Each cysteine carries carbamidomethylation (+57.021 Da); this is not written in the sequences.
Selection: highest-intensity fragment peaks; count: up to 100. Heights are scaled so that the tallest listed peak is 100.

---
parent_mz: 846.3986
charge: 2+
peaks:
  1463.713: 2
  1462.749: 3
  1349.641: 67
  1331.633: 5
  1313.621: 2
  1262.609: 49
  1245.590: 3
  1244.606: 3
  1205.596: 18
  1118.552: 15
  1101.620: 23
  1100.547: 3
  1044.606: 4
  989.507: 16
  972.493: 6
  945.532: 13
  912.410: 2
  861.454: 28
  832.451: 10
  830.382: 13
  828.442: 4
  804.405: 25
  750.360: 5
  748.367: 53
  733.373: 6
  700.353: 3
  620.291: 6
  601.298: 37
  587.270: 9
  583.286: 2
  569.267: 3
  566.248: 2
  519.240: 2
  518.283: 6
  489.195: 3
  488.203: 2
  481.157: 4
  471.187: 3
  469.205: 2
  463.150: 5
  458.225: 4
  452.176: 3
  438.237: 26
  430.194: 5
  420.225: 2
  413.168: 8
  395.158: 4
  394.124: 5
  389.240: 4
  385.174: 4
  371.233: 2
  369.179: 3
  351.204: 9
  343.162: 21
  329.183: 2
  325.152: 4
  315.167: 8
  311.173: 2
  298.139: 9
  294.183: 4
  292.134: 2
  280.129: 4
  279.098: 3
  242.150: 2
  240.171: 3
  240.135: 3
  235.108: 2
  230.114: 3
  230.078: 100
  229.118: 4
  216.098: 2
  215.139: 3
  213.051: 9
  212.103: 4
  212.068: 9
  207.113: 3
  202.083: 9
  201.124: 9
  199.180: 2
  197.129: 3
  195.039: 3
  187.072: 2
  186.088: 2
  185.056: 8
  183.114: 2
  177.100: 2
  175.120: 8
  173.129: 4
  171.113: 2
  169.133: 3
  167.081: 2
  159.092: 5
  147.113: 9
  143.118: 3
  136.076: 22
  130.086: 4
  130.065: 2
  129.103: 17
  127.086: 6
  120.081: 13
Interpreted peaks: Imm-F = 120.081; y1-H2O = 129.103; y1-NH3 = 130.086; Imm-Y = 136.076; y1 = 147.113; internal-LS-CO = 173.129; internal-LS-H2O = 183.114; internal-LS = 201.124; a2 = 202.083; b2-H2O = 212.068; b2-NH3 = 213.051; b2 = 230.078; internal-QI = 242.150; y2 = 294.183; a3 = 315.167; b3-H2O = 325.152; b3 = 343.162; y3 = 351.204; b4-NH3 = 413.168; y4-H2O = 420.225; b4 = 430.194; y4 = 438.237; internal-SEQI = 458.225; b5-H2O = 469.205; y5-H2O = 583.286; y5 = 601.298; y6 = 748.367; y7 = 861.454; y8-NH3 = 972.493; y8 = 989.507; y9-H2O = 1100.547; y9 = 1118.552; y10 = 1205.596; y11-H2O = 1244.606; y11-NH3 = 1245.590; y11 = 1262.609; y12-H2O = 1331.633; y12 = 1349.641
Best hit: DNLSGSEQIFYSGFK 99%
Modified residues: none | Elemental formula: C76H110N18O26 | Precursor mass error: -0.7 ppm | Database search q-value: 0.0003 | Species: Enterobacter cloacae | Order taken from the database: D1-N2

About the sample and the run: Organism: Enterobacter cloacae. The sample: strain: ATCC 23355; material: cell lysate; extract: streptavidin enrichment of click-labelled proteins. Enzyme used for proteolysis: trypsin. Spectra were acquired on Q Exactive Plus. Fragments with a clear isotope pattern were recalculated as singly charged ions.